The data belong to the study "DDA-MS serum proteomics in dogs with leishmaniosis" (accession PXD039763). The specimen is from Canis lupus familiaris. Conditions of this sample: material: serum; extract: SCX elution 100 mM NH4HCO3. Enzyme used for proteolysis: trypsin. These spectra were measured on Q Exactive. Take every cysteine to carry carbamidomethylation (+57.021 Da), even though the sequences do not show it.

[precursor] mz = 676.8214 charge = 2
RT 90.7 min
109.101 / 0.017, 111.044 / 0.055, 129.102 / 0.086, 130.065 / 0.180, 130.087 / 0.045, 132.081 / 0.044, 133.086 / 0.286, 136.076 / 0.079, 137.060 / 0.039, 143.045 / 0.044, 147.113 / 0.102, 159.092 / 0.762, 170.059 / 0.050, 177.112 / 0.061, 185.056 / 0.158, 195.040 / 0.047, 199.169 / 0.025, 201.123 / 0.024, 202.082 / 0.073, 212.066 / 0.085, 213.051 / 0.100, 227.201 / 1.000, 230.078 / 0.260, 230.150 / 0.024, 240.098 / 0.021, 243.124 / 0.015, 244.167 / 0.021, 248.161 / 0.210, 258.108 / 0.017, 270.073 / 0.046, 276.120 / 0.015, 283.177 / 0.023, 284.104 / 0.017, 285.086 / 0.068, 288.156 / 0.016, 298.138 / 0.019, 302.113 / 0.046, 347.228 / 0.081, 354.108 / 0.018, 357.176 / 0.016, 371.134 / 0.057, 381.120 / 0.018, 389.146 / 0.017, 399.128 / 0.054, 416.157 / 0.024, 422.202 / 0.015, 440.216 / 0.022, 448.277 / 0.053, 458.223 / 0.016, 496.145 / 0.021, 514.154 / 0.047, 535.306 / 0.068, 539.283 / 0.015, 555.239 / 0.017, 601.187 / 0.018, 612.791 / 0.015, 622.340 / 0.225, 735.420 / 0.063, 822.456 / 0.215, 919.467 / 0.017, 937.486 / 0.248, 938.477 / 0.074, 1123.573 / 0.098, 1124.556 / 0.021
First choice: DNWDSLSSTVTK [99%]
PTMs: none; Source protein: Apolipoprotein A-I (APOA1, P02648); Location: 71-82; Taxon: Canis lupus; Precursor neutral mass: 1351.628 Da; Peptide ends: one end was not made by the enzyme; Residues the ladder does not order: D1-N2
Fragment matches:
109.101 / 0.017 ?, 111.044 / 0.055 ?, 129.102 / 0.086 y1-H2O+, 130.065 / 0.180 ?, 130.087 / 0.045 y1-NH3+, 132.081 / 0.044 ?, 133.086 / 0.286 ?, 136.076 / 0.079 ?, 137.060 / 0.039 ?, 143.045 / 0.044 ?, 147.113 / 0.102 y1+, 159.092 / 0.762 imm W, 170.059 / 0.050 ?, 177.112 / 0.061 ?, 185.056 / 0.158 ?, 195.040 / 0.047 ?, 199.169 / 0.025 ?, 201.123 / 0.024 int. SL, 202.082 / 0.073 a2+, 212.066 / 0.085 b2-H2O+, 213.051 / 0.100 b2-NH3+, 227.201 / 1.000 ?, 230.078 / 0.260 b2+, 230.150 / 0.024 y2-H2O+, 240.098 / 0.021 ?, 243.124 / 0.015 ?, 244.167 / 0.021 ?, 248.161 / 0.210 y2+, 258.108 / 0.017 int. SST-H2O, 270.073 / 0.046 ?, 276.120 / 0.015 int. SST, 283.177 / 0.023 ?, 284.104 / 0.017 ?, 285.086 / 0.068 ?, 288.156 / 0.016 int. SLS, 298.138 / 0.019 ?, 302.113 / 0.046 int. WD, 347.228 / 0.081 y3+, 354.108 / 0.018 ?, 357.176 / 0.016 ?, 371.134 / 0.057 int. WDS-H2O, 381.120 / 0.018 ?, 389.146 / 0.017 int. WDS, 399.128 / 0.054 b3-NH3+, 416.157 / 0.024 b3+, 422.202 / 0.015 ?, 440.216 / 0.022 ?, 448.277 / 0.053 y4+, 458.223 / 0.016 ?, 496.145 / 0.021 ?, 514.154 / 0.047 b4-NH3+, 535.306 / 0.068 y5+, 539.283 / 0.015 ?, 555.239 / 0.017 ?, 601.187 / 0.018 b5-NH3+, 612.791 / 0.015 ?, 622.340 / 0.225 y6+, 735.420 / 0.063 y7+, 822.456 / 0.215 y8+, 919.467 / 0.017 y9-H2O+, 937.486 / 0.248 y9+, 938.477 / 0.074 ?, 1123.573 / 0.098 y10+, 1124.556 / 0.021 ?